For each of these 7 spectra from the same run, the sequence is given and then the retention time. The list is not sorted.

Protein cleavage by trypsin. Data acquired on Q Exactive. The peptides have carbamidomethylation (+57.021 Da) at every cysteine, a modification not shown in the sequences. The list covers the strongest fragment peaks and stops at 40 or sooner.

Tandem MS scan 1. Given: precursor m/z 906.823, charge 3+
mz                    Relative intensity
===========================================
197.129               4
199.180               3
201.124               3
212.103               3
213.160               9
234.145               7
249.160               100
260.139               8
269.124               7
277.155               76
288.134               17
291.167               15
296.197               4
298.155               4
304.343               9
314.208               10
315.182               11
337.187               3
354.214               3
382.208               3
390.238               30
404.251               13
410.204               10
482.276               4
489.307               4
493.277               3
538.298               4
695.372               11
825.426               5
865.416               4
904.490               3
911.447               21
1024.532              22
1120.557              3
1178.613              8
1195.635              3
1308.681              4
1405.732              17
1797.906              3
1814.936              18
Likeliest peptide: YILVTWKPPSQPNGIITDYQLGSK [very strong]
Peak annotations: 234.145 y2, 291.167 y3, 404.251 y4, 695.372 y6, 911.447 y8, 1024.532 y9, 1308.681 y12, 1405.732 y13, 1814.936 y17, 277.155 b2, 390.238 b3, 489.307 b4, 1797.906 y17-17, 249.160 a2, 201.124 VT internal, 212.103 PN internal, 213.160 LV internal, 260.139 TW-28 internal, 269.124 PNG internal, 288.134 TW internal, 296.197 LVT-18 internal, 314.208 LVT internal, 315.182 WK internal, 382.208 PNGI internal, 410.204 PPSQ internal
RT: 85.9 min

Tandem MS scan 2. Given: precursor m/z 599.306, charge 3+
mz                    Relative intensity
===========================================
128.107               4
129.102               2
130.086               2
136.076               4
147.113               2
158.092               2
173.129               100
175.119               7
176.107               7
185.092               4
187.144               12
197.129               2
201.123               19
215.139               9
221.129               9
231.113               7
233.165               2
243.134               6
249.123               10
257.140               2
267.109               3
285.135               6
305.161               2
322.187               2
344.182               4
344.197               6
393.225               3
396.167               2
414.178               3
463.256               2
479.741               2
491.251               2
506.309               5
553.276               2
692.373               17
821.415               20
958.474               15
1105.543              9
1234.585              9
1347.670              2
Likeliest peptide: SLFTIEFHEGELAFR [very strong]
Peak annotations: 175.119 y1, 322.187 y2, 393.225 y3, 506.309 y4, 692.373 y6, 821.415 y7, 958.474 y8, 479.741 y8^2+, 1105.543 y9, 553.276 y9^2+, 1234.585 y10, 1347.670 y11, 201.123 b2, 158.092 y1-17, 305.161 y2-17, 173.129 a2, 187.144 TI-28 internal, 197.129 TI-18 internal, 215.139 TI internal, 221.129 FT-28 internal, 231.113 FT-18 internal, 243.134 IE internal, 249.123 FT internal, 257.140 FH-28 internal, 267.109 HE internal, 285.135 FH internal, 344.182 TIE internal, 396.167 EFH-18 internal, 414.178 EFH internal, 491.251 FTIE internal
RT: 91.1 min

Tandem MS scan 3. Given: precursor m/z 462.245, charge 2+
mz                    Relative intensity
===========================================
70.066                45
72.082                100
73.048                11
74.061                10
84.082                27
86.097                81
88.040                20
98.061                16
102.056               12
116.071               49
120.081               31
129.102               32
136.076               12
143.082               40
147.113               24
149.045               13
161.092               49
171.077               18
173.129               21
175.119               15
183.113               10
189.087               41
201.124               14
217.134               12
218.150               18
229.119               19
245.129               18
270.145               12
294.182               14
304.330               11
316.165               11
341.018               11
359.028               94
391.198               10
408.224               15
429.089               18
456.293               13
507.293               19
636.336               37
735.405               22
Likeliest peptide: STVEVNFK [very strong]
Peak annotations: 147.113 y1, 294.182 y2, 408.224 y3, 507.293 y4, 636.336 y5, 735.405 y6, 189.087 b2, 129.102 y1-18, 391.198 y3-17, 171.077 b2-18, 270.145 b3-18, 161.092 a2, 72.082 imm. V, 74.061 imm. T, 84.082 imm. K-17, 102.056 imm. E, 120.081 imm. F
RT: 45.8 min

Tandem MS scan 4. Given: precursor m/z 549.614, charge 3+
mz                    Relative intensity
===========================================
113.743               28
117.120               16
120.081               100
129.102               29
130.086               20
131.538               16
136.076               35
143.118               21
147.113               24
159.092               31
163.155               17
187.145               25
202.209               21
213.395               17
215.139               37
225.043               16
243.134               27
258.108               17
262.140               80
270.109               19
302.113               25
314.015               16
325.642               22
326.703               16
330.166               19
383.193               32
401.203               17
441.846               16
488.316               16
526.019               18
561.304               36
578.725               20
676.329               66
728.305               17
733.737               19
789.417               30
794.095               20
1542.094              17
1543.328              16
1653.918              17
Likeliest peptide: IESAVQETLDWLDK [very strong]
Peak annotations: 147.113 y1, 262.140 y2, 561.304 y4, 676.329 y5, 789.417 y6, 243.134 b2, 330.166 b3, 401.203 b4, 129.102 y1-18, 130.086 y1-17, 383.193 b4-18, 215.139 a2, 159.092 imm. W
RT: 97.7 min

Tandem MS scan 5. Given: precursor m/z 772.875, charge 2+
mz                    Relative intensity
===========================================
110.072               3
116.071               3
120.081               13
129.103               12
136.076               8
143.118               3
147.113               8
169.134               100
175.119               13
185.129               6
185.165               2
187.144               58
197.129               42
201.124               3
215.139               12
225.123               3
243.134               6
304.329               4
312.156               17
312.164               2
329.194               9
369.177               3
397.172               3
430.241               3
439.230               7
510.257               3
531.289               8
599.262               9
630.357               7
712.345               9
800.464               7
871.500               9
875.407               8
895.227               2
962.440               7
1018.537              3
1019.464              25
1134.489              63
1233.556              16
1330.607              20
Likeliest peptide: TIPVDGSYLCYTR [very strong]
Peak annotations: 175.119 y1, 439.230 y3, 599.262 y4, 712.345 y5, 875.407 y6, 962.440 y7, 1019.464 y8, 1134.489 y9, 1233.556 y10, 1330.607 y11, 215.139 b2, 197.129 b2-18, 187.144 a2, 312.156 PVD internal, 369.177 PVDG internal, 136.076 imm. Y
RT: 66.4 min

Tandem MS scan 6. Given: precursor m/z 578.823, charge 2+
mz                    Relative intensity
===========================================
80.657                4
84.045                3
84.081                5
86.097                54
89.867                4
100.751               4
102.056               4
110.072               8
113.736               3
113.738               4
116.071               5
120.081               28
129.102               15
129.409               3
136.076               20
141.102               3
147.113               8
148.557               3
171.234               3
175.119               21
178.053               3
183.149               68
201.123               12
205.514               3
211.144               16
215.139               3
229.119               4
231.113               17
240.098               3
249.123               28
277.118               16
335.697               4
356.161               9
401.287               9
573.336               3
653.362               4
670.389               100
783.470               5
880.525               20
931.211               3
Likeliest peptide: EFPIPGDIIR [very strong]
Peak annotations: 175.119 y1, 401.287 y3, 573.336 y5, 670.389 y6, 335.697 y6^2+, 783.470 y7, 880.525 y8, 277.118 b2, 653.362 y6-17, 356.161 b3-18, 102.056 a1, 249.123 a2, 183.149 PI-28 internal, 201.123 DI-28 internal, 211.144 PI internal, 229.119 DI internal, 84.045 imm. E-18, 86.097 imm. L/I, 120.081 imm. F
RT: 80.3 min

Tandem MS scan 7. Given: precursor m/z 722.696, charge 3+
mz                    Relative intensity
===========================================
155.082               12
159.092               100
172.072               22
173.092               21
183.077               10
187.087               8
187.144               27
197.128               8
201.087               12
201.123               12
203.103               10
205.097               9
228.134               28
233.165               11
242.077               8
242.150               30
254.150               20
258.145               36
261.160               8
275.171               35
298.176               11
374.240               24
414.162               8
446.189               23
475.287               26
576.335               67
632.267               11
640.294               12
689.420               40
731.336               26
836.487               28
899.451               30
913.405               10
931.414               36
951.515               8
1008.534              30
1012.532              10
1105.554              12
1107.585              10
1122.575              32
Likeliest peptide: EAVKDDSWLNGDFITTVQK [very strong]
Peak annotations: 275.171 y2, 374.240 y3, 475.287 y4, 576.335 y5, 689.420 y6, 836.487 y7, 951.515 y8, 1008.534 y9, 1122.575 y10, 201.087 b2, 931.414 b8, 258.145 y2-17, 1105.554 y10-17, 183.077 b2-18, 640.294 b6-18, 913.405 b8-18, 173.092 a2, 172.072 NG internal, 201.123 TV internal, 203.103 TT internal, 228.134 LN internal, 233.165 FI-28 internal, 261.160 FI internal, 446.189 KDDS internal, 159.092 imm. W
RT: 79.0 min